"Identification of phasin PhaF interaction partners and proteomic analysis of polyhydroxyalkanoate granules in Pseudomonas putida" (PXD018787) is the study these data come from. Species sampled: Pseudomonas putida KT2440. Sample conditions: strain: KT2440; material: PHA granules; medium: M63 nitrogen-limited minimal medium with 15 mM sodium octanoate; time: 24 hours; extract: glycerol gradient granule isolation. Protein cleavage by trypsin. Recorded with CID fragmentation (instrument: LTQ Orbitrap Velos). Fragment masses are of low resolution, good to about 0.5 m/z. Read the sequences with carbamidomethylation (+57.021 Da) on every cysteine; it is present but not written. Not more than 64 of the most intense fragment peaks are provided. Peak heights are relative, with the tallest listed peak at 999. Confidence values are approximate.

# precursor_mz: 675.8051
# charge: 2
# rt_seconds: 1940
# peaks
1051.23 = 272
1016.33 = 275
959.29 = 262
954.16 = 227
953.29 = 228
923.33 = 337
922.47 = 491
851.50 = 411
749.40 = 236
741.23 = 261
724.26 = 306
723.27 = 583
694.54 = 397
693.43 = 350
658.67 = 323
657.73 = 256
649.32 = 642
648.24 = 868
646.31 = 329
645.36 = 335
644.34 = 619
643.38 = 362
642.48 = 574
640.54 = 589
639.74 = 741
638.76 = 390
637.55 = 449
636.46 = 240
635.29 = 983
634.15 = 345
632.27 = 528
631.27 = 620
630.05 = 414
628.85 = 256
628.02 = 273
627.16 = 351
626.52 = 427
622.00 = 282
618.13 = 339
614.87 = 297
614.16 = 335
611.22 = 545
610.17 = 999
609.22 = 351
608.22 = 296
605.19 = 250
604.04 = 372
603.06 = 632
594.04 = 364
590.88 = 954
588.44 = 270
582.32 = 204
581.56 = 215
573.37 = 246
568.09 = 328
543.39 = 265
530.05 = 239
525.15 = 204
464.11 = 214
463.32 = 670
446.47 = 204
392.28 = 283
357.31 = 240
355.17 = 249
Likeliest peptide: AVEEAQLM(ox)AGCR
How sure: confident
Modifications: oxidation on M8
Mass error: -8.2 ppm
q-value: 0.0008
Source protein: Cell division protein FtsA (ftsA, Q88N72)
Position in protein: 64-75
Species: Pseudomonas putida
Precursor neutral mass: 1349.596 Da
Stretches of unproven order: A1-V2, C11-R12
Fragment ions:
392.28,y3
463.32,y4
590.88,y10++
610.17,y5
723.27,y6
724.26,y6 isotope
741.23,b7
851.50,y7
922.47,y8
923.33,y8 isotope
1016.33,b10